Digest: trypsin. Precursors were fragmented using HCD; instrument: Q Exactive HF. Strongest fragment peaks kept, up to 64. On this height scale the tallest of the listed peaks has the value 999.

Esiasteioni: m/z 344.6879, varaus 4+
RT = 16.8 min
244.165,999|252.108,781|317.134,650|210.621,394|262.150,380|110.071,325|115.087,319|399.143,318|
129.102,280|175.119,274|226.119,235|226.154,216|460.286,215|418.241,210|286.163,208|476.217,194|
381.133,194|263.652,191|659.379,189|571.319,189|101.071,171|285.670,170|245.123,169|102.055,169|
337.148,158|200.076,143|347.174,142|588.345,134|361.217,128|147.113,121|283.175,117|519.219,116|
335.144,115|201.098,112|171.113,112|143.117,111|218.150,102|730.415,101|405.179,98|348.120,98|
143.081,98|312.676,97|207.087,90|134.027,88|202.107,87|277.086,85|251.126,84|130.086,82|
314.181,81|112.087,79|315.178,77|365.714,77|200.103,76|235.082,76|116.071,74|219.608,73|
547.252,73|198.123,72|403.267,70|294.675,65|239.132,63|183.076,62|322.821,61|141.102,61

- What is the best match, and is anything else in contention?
  KAM[Oxidation]EAVAAQGK[Carbamidomethyl]AK (90%)

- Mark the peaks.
  101.071: imm Q; 102.055: imm E; 129.102: y1-H2O; 130.086: y1-NH3; 147.113: y1; 218.150: y2; 283.175: b3-CH4SO; 286.163: y5-NH3²⁺; 294.675: y5²⁺; 347.174: b3; 365.714: y7²⁺; 403.267: y3; 460.286: y4; 476.217: b4; 547.252: b5; 571.319: y5-NH3; 588.345: y5; 659.379: y6; 730.415: y7

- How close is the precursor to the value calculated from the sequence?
  The m/z should be 344.6895 in theory, so the error is -4.7 ppm.

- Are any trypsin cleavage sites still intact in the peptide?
  Count: 1. Location: after K1.

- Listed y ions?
  y1, y2, y3, y4, y5, y6 and y7.